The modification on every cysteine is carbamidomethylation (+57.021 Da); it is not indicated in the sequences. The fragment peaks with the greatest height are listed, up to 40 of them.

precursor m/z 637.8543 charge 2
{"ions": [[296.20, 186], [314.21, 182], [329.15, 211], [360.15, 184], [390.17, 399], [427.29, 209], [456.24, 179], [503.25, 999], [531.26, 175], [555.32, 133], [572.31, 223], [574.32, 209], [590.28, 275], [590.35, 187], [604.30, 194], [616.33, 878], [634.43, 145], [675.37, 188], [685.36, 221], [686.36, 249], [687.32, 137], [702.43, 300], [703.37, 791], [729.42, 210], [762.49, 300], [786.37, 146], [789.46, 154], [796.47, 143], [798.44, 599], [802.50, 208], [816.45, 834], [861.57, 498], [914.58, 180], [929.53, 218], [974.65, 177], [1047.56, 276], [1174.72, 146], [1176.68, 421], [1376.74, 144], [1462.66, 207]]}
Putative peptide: TVLIM(ox)ELINNV - near certain
PTMs: oxidation on M5
Theoretical neutral mass: 1273.6952 Da
Precursor mass error: -0.9 ppm
Bonds covered: 6 of 10
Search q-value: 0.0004
Protein: ATP synthase F(1) complex catalytic subunit beta, mitochondrial (Atp5f1b, P56480)
Position in protein: 213-223
Species: Mus musculus
Peak annotations: 296.20 b3-H2O+, 314.21 b3+, 329.15 y3-NH3+, 390.17 internal IM(ox)E, 427.29 b4+, 503.25 internal LIM(ox)E, 555.32 y5-NH3+, 574.32 b5+, 675.37 a6+, 685.36 b6-H2O+, 703.37 b6+, 798.44 b7-H2O+, 816.45 b7+, 929.53 b8+

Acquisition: Sampled organism(s): Mus musculus. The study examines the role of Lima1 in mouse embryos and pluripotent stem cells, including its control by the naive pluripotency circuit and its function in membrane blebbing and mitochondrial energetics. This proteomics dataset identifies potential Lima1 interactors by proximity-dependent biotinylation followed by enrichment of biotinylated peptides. Experimental condition: treatment: proximity-dependent biotinylation of Lima1 interactors; extract: anti-biotin antibody enrichment of biotinylated peptides. The digesting enzyme was trypsin. The experiment used timsTOF Pro as its mass spectrometer. Fragment peaks have been charge-reduced to 1+ wherever their charge could be determined.